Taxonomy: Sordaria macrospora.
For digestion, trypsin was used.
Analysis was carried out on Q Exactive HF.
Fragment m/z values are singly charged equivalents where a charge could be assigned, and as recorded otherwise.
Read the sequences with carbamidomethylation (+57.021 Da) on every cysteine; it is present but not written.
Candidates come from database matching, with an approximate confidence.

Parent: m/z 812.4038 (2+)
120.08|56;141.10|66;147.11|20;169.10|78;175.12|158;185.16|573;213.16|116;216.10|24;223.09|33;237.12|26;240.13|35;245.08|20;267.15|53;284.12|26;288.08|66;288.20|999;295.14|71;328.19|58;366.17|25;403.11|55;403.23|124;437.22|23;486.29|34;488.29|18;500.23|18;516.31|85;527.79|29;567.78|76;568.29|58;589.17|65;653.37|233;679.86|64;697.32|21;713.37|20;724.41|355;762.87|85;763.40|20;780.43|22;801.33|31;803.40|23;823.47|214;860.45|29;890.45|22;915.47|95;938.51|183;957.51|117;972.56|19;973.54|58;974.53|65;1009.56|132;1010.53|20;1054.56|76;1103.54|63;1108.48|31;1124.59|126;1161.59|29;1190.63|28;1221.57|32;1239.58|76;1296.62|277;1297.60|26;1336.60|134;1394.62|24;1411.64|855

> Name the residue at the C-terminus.
Arginine, symbol R.

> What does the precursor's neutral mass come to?
Applying (m/z − 1.00728) × 2 yields 1622.793 Da.

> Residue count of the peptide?
It contains 15 residues.

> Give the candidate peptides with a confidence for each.
VIDGDDADVAHIDIR, confident

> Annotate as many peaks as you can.
175.12	y1 +R
288.20	y2 +I
403.23	y3 +D
516.31	y4 +I
653.37	y5 +H
724.41	y6 +A
823.47	y7 +V
938.51	y8 +D
1239.58	y11 +DDA
1296.62	y12 +G
1411.64	y13 +D
762.87	y14^2 +I
213.16	b2 +VI
328.19	b3 +D
500.23	b5 +GD
801.33	b8 +DAD
1108.48	b11 +VAH
1221.57	b12 +I
1336.60	b13 +D
1394.62	y13-NH3
697.32	y13-H2O^2
185.16	a2
803.40	p-H2O^2
288.08	DGD internal
403.11	DGDD internal
437.22	AHID internal

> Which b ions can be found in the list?
b2, b3, b5, b8, b11, b12 and b13.

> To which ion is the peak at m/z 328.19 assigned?
At m/z 328.19 the ion is b3, which denotes the first 3 residues (VID), charge 1+.

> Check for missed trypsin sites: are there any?
Count: 0.

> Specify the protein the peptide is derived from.
Major facilitator superfamily (MFS) profile domain-containing protein (SMACR_08038, A0A8S8ZRH2), residues 502 to 516.